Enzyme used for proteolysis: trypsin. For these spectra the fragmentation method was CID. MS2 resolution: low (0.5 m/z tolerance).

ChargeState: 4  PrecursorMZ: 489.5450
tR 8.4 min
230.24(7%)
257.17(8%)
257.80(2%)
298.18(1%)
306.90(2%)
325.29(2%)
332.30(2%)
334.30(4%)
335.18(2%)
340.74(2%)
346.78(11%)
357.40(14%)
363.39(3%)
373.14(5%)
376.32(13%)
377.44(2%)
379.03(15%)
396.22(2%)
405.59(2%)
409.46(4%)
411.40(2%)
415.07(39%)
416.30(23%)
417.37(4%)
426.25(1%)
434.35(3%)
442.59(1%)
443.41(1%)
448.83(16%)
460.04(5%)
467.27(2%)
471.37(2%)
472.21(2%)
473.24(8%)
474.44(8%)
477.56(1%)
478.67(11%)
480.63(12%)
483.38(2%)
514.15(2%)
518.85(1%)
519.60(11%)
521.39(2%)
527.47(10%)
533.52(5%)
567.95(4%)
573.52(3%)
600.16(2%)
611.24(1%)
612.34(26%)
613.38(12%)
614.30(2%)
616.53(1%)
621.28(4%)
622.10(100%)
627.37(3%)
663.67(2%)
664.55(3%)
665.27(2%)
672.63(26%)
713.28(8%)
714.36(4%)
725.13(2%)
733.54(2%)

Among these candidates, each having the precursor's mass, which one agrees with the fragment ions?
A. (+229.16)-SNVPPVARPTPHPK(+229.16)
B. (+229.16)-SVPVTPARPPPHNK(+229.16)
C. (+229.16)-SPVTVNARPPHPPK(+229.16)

(+229.16)-SVPVTPARPPPHNK(+229.16) (B). For the b and y ions, the match counts are 9 for A, 20 for B and 8 for C.

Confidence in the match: almost certain
Peak annotations: y9^2 at 622.10 | y9^3 at 415.07 | y10^2 at 672.63 | b4 at 612.34 | y10^3 at 448.83 | b5^2 at 357.40 | y1 at 376.32 | b4+i at 613.38 | b8^2 at 519.60 | b13^3 at 527.47 | y2-17 at 473.24 | b5 at 713.28 | b9^2 at 567.95 | b5+i at 714.36 | y8^2 at 573.52 | y3 at 627.37 | y1+i at 377.44